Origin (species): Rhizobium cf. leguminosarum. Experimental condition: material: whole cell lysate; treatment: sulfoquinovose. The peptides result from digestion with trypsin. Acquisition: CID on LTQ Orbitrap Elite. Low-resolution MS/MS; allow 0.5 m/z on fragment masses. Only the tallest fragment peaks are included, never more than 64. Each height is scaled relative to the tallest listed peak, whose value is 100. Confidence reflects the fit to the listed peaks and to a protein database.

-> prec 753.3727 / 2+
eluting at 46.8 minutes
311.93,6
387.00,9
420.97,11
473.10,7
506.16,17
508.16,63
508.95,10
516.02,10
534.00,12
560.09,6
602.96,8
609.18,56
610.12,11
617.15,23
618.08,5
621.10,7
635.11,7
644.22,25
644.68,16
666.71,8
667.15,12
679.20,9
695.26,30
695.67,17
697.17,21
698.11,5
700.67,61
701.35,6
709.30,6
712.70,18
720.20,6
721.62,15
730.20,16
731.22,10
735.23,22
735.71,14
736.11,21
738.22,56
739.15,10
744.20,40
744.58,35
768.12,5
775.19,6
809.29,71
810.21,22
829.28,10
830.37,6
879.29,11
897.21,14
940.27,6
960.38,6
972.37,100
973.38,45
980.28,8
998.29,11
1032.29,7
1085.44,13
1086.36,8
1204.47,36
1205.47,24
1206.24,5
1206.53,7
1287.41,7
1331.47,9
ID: AFSDIYAETPVHR
Confidence in the match: very strong, 99%
Modifications: none
Elemental formula: C68H100N18O21
Explained intensity: 58%
Backbone bonds with an ion: 9 of 12
Stretches of unproven order: A1-F2, S3-D4, P10-V11
Assigned peaks: 311.93 -> y2 | 420.97 -> b4 | 506.16 -> a5 | 508.16 -> y4 | 516.02 -> b5-H2O | 534.00 -> b5 | 609.18 -> y5 | 610.12 -> y5 isotope | 644.22 -> y11++ | 679.20 -> b6-H2O | 697.17 -> b6 | 698.11 -> b6 isotope | 720.20 -> y6-H2O | 738.22 -> y6 | 739.15 -> y6 isotope | 744.20 -> precursor-H2O++ | 768.12 -> b7 | 809.29 -> y7 | 810.21 -> y7 isotope | 879.29 -> b8-H2O | 897.21 -> b8 | 972.37 -> y8 | 973.38 -> y8 isotope | 980.28 -> b9-H2O | 998.29 -> b9 | 1085.44 -> y9 | 1086.36 -> y9 isotope | 1287.41 -> y11 | 1331.47 -> b12